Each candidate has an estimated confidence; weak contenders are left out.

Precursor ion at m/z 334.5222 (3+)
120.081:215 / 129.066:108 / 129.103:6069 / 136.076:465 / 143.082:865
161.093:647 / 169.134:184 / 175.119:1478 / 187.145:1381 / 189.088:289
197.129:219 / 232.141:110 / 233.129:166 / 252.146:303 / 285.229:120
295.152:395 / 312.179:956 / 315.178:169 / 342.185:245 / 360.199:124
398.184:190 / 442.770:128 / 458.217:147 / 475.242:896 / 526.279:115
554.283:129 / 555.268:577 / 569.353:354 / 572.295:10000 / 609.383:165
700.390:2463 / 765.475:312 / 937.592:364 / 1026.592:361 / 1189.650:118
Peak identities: 175.119 -> y1 | 312.179 -> y2 | 475.242 -> y3 | 572.295 -> y4 | 700.390 -> y5 | 189.088 -> b2 | 295.152 -> y2-NH3 | 458.217 -> y3-NH3 | 554.283 -> y4-H2O | 555.268 -> y4-NH3 | 342.185 -> y5-NH3^2 | 161.093 -> a2 | 398.184 -> internal PYH | 526.279 -> internal KPYH | 136.076 -> imm Y
Candidate sequences:
1. STIKPYHR: 99%
Chemical formula: C45H72N14O12 | Theoretical neutral mass: 1000.5454 Da | Precursor mass error: -0.6 ppm | Bond coverage: 6 of 7 | Measured neutral mass: 1000.545 Da | Residues whose order the peaks leave open: S1-T2

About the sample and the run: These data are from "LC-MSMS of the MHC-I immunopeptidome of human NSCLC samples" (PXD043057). Sampled organism(s): Homo sapiens. Recorded for this sample: material: lung tumor tissue; clinical group: non-small cell lung carcinoma; extract: MHC class I immunoprecipitation (W6/32), eluted peptides. Prep note: protease digestion skipped. MS/MS acquired on orbitrap.